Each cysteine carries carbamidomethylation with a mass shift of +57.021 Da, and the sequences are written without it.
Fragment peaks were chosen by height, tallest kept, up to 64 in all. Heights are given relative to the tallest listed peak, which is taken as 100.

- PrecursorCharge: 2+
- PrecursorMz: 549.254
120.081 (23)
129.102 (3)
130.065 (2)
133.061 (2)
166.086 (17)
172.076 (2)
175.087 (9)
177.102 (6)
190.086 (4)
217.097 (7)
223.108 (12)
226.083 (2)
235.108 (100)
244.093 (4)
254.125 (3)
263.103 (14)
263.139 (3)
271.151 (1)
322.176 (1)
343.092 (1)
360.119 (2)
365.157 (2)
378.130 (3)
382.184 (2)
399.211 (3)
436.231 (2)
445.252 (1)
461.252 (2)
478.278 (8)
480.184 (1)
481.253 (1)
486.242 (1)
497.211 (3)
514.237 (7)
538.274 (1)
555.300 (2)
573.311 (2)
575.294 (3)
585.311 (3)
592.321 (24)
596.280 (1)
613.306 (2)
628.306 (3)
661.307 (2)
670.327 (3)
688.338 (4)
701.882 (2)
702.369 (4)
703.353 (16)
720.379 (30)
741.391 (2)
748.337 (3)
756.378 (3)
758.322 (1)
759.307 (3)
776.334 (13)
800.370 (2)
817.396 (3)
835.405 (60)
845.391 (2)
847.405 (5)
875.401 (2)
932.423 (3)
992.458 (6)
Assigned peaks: y1 (166.086), y2 (223.108), y3 (322.176), y4 (478.278), y5 (592.321), y6 (720.379), y7 (835.405), b2 (263.103), b3 (378.130), b6 (776.334), b7 (875.401), b8 (932.423), y4-NH3 (461.252), y5-NH3 (575.294), y6-NH3 (703.353), y7-H2O (817.396), b3-H2O (360.119), b6-H2O (758.322), b6-NH3 (759.307), a2 (235.108), a6 (748.337), a7 (847.405), int. DQ (244.093), int. NR (271.151), int. QNR (399.211), int. DQNR (514.237), imm. F (120.081)
Best match: DFDQNRVGF
Chance of being right: 0.99
Bonds covered: 7 of 8; Taxon: Caenorhabditis elegans; Precursor neutral mass: 1096.493 Da; Residues the ladder does not order: D1-F2

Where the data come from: Sample organism: Caenorhabditis elegans. Protein cleavage by chymotrypsin.